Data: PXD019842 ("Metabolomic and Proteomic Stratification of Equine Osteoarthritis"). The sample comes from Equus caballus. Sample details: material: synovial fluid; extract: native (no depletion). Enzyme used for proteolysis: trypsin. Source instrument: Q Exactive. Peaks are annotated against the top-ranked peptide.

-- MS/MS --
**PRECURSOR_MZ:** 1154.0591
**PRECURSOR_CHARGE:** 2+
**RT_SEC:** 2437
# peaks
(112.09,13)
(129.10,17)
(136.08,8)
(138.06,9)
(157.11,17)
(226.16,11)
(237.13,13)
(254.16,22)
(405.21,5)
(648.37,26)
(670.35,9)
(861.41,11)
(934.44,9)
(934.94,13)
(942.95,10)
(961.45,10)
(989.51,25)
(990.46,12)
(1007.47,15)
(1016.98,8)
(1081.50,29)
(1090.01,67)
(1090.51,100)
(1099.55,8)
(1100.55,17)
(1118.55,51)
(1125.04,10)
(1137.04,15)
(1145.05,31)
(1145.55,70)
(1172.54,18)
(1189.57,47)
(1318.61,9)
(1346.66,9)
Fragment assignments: parent-NH3++ at 1145.55; y9 at 1118.55; b10 at 1189.57; parent-H2O++ at 1145.05; y8 at 989.51; b2 at 254.16; b10-NH3 at 1172.54; y1-H2O at 129.10; y9-H2O at 1100.55; b17++ at 1007.47; R-NH3 immonium at 112.09; b2-NH3 at 237.13; int(PK) at 226.16; b8 at 961.45; y11 at 1346.66; b11 at 1318.61; y5 at 670.35; Y immonium at 136.08
Best hit: RPC[Carbamidomethyl]FSALELDEGYVPKEFK with a sodium ion in place of a proton (+21.982 Da); the site is not settled
Conf.: possible, 40%
Next best: none